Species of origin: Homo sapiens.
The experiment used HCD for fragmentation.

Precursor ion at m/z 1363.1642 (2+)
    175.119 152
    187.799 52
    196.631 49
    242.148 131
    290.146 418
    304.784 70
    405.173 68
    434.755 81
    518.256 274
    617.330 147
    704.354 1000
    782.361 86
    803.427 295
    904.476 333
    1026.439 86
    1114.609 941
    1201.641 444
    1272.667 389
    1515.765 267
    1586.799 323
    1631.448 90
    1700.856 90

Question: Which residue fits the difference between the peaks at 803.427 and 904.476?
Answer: The gap is 101.049, which matches threonine (T), residue mass 101.048.

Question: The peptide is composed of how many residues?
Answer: A total of 25 residues.

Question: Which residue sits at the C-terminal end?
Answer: That is arginine (R).

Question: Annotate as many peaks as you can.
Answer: y1 at 175.119, y2 at 290.146, y3 at 405.173, y4 at 518.256, y5 at 617.330, y6 at 704.354, y7 at 803.427, y8 at 904.476, y10 at 1114.609, y11 at 1201.641, y12 at 1272.667, y14 at 1515.765, y15 at 1586.799, b2 at 242.148

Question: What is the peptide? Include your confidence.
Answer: LQSTDYGNFLANEASPLTVSVIDDR
Chance of being right: 0.99

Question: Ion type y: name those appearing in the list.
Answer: y1, y2, y3, y4, y5, y6, y7, y8, y10, y11, y12, y14 and y15.